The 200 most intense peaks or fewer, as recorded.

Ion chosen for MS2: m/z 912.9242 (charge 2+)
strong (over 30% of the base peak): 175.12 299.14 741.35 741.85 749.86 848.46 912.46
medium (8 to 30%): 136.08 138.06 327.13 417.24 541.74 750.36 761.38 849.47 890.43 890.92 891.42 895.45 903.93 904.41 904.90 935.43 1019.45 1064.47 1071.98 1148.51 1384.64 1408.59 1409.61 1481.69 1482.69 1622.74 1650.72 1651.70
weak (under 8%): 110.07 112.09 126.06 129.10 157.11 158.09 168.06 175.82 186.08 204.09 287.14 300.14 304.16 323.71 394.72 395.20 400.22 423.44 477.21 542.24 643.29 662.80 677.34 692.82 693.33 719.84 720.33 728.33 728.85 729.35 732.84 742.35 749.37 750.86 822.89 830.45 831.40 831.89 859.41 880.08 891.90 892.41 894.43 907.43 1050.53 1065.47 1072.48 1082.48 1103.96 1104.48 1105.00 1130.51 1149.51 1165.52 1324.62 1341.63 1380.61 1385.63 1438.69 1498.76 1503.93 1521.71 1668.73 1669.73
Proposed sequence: YYPPREEETNEIER - 99%
Calculated monoisotopic mass: 1823.8326 Da; Error: +0.7 ppm; Intensity explained: 62%; Bonds covered: 10 of 13; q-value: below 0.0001; Taxon: Homo sapiens; Residues the ladder does not order: P3-R5, N10-E11
Ion assignments: imm R-NH3 (112.09), imm Y (136.08), y1-H2O (157.11), y1-NH3 (158.09), y1 (175.12), y2-NH3 (287.14), a2 (299.14), a2 M+1 (300.14), y2 (304.16), b2 (327.13), y3-NH3 (400.22), y3 (417.24), b5 (677.34), y11-NH3^2+ (692.82), y12-NH3^2+ (741.35), y12-NH3^2+ M+1 (741.85), y12-NH3^2+ M+2 (742.35), y12^2+ (749.86), y12^2+ M+1 (750.36), y12^2+ M+2 (750.86), y6 (761.38), y13-NH3^2+ (822.89), y13^2+ (831.40), y13^2+ M+1 (831.89), y7 (890.43), prec-H2O^2+ (903.93), prec-NH3^2+ (904.41), a7 (907.43), b7 (935.43), y8 (1019.45), b8 (1064.47), b8 M+1 (1065.47), y9-H2O (1130.51), y9 (1148.51), y9 M+1 (1149.51), b9 (1165.52), a11 (1380.61), y11-NH3 (1384.64), b11 (1408.59), y12-NH3 (1481.69), y12-NH3 M+1 (1482.69), b12 (1521.71), a13 (1622.74), b13 (1650.72)

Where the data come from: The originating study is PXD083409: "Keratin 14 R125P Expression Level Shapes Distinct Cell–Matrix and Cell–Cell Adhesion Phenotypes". Source organism: Homo sapiens. Sample details: material: integrin adhesion complexes from keratinocytes; time: 72 h culture; extract: DTBP-crosslinked integrin adhesion complex isolation, in-gel trypsin digestion. Digestion of the proteins employed trypsin. Data were collected on Q Exactive HF.